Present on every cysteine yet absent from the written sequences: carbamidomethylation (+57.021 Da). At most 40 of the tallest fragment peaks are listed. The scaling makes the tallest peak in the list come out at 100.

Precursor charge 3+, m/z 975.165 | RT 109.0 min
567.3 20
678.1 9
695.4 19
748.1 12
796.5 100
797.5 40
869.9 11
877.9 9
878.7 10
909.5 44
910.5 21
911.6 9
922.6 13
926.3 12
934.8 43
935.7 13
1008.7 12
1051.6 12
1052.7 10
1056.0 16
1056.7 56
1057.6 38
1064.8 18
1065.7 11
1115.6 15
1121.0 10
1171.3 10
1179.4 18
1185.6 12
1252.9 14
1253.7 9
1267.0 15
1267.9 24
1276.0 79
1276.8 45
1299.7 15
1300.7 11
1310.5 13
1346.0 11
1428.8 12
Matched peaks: 567.3 [y5]; 695.4 [y6]; 796.5 [y7]; 909.5 [y8]; 1056.7 [y9]; 1185.6 [y10]; 1299.7 [y11]; 1428.8 [y12]; 1276.0 [y23++]; 869.9 [b16++]; 934.8 [b17++]; 1064.8 [b19++]; 1179.4 [b21++]; 1252.9 [b22++]; 1310.5 [b23++]; 1346.0 [b24++]; 797.5 [y7 isotope]; 910.5 [y8 isotope]; 1057.6 [y9 isotope]; 1300.7 [y11 isotope]
Leading candidate: LFLPVDSKNPALEAENEFITQFDASK
ID confidence: probable
Elemental formula: C133H203N31O43
Explained intensity: 68%
Bonds covered: 12 of 25
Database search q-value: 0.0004
Source protein: PDxFFG protein (mhp165, Q601N7)
Location: 485-510
Precursor neutral mass: 2922.473 Da

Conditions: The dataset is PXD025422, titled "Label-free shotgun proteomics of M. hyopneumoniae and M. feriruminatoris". Species in the dataset: Mesomycoplasma hyopneumoniae 232 and Mycoplasma feriruminatoris. Whole-proteome label-free shotgun comparison of a slow-growing mycoplasma (M. hyopneumoniae) and a fast-growing one (M. feriruminatoris) to study proteome features linked to growth rate. Cells of each species were grown in their own medium, lysed with urea or SDS buffer, with two biological replicates per condition and species. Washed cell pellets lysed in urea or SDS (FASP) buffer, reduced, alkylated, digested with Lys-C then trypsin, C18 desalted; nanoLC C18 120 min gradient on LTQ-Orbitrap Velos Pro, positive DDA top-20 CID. Sample conditions: strain: 232; material: cells; medium: Hayflick medium without glucose with 0.5% sodium pyruvate; time: 48 h growth. The protease used was trypsin. The peptide ions were fragmented by CID; the mass spectrometer was LTQ Orbitrap Velos. Fragment m/z values are accurate only to about 0.5.